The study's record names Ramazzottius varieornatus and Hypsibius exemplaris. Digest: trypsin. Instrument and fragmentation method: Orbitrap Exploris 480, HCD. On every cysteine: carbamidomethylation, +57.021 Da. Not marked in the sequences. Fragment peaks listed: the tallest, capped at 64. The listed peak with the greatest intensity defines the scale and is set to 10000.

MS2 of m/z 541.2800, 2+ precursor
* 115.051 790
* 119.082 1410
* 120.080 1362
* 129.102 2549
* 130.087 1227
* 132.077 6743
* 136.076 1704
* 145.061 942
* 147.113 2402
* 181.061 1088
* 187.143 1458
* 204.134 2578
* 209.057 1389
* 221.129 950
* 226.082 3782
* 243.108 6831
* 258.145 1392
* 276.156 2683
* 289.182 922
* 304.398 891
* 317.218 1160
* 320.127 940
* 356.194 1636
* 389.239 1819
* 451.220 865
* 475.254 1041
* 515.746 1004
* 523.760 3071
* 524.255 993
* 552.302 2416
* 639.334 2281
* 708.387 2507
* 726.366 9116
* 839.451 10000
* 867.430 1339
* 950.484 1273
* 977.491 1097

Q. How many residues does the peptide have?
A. Length: 9 residues.

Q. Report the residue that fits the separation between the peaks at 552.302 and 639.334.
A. The observed gap, 87.032, agrees with the residue mass of serine (S), 87.032.

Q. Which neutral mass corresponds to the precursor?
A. Take the m/z, subtract 1.00728, multiply what remains by 2, and you get 1080.545 Da.

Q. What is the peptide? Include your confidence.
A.
* NQLSSYLEK, 99%

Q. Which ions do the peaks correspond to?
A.
129.102 y(1)-H2O
130.087 y(1)-NH3
136.076 Y immonium
147.113 y(1)
226.082 b(2)-NH3
243.108 b(2)
258.145 y(2)-H2O
276.156 y(2)
356.194 b(3)
389.239 y(3)
451.220 int(LSSY)
475.254 y(8)-H2O^2+
552.302 y(4)
639.334 y(5)
726.366 y(6)
839.451 y(7)
950.484 y(8)-NH3

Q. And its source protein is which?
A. Uncharacterized protein (RvY_18949-1, A0A1D1W7N0, Ramazzottius varieornatus), residues 7 to 15.

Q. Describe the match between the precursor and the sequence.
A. By calculation the m/z is 541.2798, which means an error of +0.3 ppm.

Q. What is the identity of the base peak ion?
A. What appears at m/z 839.451 is y(7), namely the last 7 residues (LSSYLEK), charge 1+.

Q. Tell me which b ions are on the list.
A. b2 and b3.